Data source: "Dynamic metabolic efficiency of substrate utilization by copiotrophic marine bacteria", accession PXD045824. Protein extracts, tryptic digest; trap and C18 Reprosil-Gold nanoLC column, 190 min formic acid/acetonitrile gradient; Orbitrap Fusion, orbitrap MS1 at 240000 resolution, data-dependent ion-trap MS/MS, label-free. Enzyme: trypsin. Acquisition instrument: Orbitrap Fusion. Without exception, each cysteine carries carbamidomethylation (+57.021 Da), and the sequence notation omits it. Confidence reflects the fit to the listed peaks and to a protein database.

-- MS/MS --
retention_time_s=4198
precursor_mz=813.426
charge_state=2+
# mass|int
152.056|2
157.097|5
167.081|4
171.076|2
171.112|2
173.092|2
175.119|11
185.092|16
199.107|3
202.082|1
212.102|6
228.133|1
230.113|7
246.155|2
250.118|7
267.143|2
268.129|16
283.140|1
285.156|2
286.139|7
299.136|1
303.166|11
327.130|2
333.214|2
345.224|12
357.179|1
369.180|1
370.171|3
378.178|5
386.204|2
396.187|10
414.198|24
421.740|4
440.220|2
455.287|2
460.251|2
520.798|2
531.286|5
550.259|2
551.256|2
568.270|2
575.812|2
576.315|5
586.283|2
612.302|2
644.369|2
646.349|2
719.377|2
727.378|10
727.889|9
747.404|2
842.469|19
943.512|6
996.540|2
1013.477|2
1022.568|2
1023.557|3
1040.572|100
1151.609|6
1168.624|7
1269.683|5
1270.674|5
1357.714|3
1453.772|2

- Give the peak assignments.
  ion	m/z
y1 +R	175.119
y2 +A	246.155
y3 +V	345.224
y4 +D	460.251
y5 +A	531.286
y6 +L	644.369
y8 +PT	842.469
y8²⁺	421.740
y9 +T	943.512
y10 +P	1040.572
y10²⁺	520.798
y11 +Q	1168.624
y12 +T	1269.683
y14 +PS	1453.772
y14²⁺	727.378
b2 +TA	173.092
b4 +PS	357.179
b6 +TQ	586.283
y10-H2O	1022.568
y10-NH3	1023.557
y11-NH3	1151.609
y11-H2O²⁺	575.812
y11-NH3²⁺	576.315
b5-H2O	440.220
b6-H2O	568.270
int(PS-CO)	157.097
int(PS-H2O)	167.081
int(VA)	171.112
int(PS)	185.092
int(PT)	199.107
int(TQ-H2O)	212.102
int(TQ)	230.113
int(PST-H2O)	268.129
int(PST)	286.139
int(PSTQ)	414.198
int(PSTQPT)	612.302

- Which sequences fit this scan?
  TAPSTQPTPTLADVAR
Estimated confidence: near certain, 99%